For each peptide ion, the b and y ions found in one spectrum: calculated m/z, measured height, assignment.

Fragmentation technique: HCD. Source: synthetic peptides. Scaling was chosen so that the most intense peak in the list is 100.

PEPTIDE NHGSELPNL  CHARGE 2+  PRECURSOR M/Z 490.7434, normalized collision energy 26
132.1019	7	y1
246.1448	6	y2
252.1091	7	b2
309.1306	2	b3
319.6483	1	b6++
343.1976	46	y3
368.1747	7	b7++
396.1626	2	b4
425.1961	2	b8++
456.2816	1	y4
525.2052	20	b5
638.2892	100	b6
735.3420	3	b7
849.3849	16	b8

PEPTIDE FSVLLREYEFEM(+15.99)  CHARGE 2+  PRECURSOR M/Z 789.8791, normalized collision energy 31
166.0532	100	y1
235.1077	14	b2
295.0958	23	y2
334.1761	7	b3
442.1642	17	y3
447.2602	4	b4
716.4454	11	b6
845.4880	12	b7
1008.5513	21	b8
1019.4139	11	y7
1132.4979	21	y8
1137.5939	93	b9
1245.5820	19	y9
1284.6624	37	b10
1413.7048	53	b11

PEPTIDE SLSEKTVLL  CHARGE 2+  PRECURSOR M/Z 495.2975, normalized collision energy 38
132.1019	89	y1
201.1234	100	b2
245.1860	46	y2
288.1554	14	b3
417.1980	11	b4
545.2930	73	b5
573.3970	14	y5
646.3406	44	b6
702.4396	3	y6
745.4091	20	b7
789.4716	14	y7
858.4931	3	b8

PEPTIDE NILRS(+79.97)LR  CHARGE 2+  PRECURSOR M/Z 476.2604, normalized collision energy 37
175.1190	100	y1
228.1343	44	b2
249.1634	2	b4++
288.2030	59	y2
341.2183	8	b3
362.6969	6	y5++
455.2014	3	y3
497.3195	19	b4
611.3025	4	y4
664.3178	2	b5
724.3865	7	y5